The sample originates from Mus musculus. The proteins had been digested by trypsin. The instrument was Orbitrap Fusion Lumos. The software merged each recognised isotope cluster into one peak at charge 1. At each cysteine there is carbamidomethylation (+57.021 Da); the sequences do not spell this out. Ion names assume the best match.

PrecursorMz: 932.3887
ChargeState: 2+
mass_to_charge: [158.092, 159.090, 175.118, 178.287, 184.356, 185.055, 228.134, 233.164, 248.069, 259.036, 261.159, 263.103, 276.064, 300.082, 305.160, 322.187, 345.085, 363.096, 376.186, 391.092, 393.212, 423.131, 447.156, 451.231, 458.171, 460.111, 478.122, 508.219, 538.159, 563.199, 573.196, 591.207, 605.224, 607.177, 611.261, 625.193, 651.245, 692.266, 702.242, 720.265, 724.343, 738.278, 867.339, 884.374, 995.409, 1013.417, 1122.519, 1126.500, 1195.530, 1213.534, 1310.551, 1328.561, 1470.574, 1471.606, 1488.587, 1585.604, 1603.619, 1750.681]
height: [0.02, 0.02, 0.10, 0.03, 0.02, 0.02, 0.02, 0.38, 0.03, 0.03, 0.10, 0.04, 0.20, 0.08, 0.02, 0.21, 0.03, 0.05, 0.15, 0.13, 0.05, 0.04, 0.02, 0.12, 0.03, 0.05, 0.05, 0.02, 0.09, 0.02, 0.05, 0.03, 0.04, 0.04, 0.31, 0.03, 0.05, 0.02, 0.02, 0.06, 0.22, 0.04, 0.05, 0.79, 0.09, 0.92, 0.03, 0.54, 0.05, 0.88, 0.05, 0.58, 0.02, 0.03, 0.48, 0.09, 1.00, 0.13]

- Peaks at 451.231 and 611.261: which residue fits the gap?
  Taking the difference yields 160.030, in agreement with cysteine (C) with carbamidomethylation, residue mass 160.031.

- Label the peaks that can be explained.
  - y12, 1603.619
- y7, 1013.417
- y9, 1213.534
- y6, 884.374
- y10, 1328.561
- y8, 1126.500
- y11, 1488.587
- a2, 233.164
- y4, 611.261
- y5, 724.343
- y2, 322.187
- internal DC, 276.064
- b3, 376.186
- y13, 1750.681
- internal DCD, 391.092
- y3, 451.231
- y1, 175.118
- b2, 261.159
- y7-H2O, 995.409
- y12-H2O, 1585.604
- internal FDCD, 538.159
- b6-H2O, 720.265
- y9-H2O, 1195.530
- internal CDS, 363.096
- y10-H2O, 1310.551
- internal DCDS, 478.122
- b5, 651.245
- internal FD, 263.103
- b6, 738.278
- internal FDC, 423.131
- internal CDS-H2O, 345.085
- internal DC-CO, 248.069
- y11-H2O, 1470.574
- y2-NH3, 305.160
- y1-NH3, 158.092

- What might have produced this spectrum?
  IFDCDSLECLCEFR
Match confidence: very strong, 99%

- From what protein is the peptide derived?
  p21-activated protein kinase-interacting protein 1 (Pak1ip1, Q9DCE5), residues 229 to 242.

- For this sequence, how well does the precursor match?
  The mass error is -0.5 ppm, as the calculated m/z is 932.3891.